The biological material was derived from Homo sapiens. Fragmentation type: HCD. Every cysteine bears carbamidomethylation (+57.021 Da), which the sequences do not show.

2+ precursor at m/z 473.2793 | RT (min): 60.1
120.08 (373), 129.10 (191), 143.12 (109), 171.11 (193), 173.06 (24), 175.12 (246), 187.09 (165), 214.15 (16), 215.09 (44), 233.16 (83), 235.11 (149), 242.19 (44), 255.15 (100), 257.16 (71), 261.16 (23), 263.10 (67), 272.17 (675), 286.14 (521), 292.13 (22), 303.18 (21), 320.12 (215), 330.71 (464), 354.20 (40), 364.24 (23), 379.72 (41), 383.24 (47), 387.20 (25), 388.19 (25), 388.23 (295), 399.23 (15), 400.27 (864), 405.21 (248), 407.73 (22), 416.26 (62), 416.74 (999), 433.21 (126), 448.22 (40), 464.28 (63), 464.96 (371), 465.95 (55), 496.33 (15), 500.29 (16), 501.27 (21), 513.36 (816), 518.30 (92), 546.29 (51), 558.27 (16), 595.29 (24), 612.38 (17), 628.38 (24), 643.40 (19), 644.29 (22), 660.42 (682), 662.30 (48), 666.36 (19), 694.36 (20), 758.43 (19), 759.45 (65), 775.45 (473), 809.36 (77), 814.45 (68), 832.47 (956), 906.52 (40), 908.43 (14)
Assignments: {"175.12": "y1", "272.17": "y2", "400.27": "y3", "660.42": "y5", "330.71": "y5^2", "775.45": "y6", "388.23": "y6^2", "832.47": "y7", "416.74": "y7^2", "171.11": "b2", "286.14": "b3", "433.21": "b4", "546.29": "b5", "255.15": "y2-NH3", "383.24": "y3-NH3", "496.33": "y4-NH3", "643.40": "y5-NH3", "758.43": "y6-NH3", "379.72": "y6-NH3^2", "814.45": "y7-H2O", "407.73": "y7-H2O^2", "143.12": "a2", "405.21": "a4", "518.30": "a5", "464.28": "prec-H2O^2", "173.06": "internal GD", "233.16": "internal FL-CO", "235.11": "internal DF-CO", "242.19": "internal LK", "261.16": "internal FL", "263.10": "internal DF", "320.12": "internal GDF", "120.08": "imm F"}
Peptide: LGDFLKPR
Chance of being right: 0.99
Other contenders: -
PTMs: none
Molecular formula: C44H72N12O11
Calculated monoisotopic mass: 944.5444 Da
Mass error: -0.3 ppm
Bond coverage: 7 of 7
Protein: Small RNA 2'-O-methyltransferase (HENMT1, Q5T8I9)
Residues: 95-102
Precursor neutral mass: 944.544 Da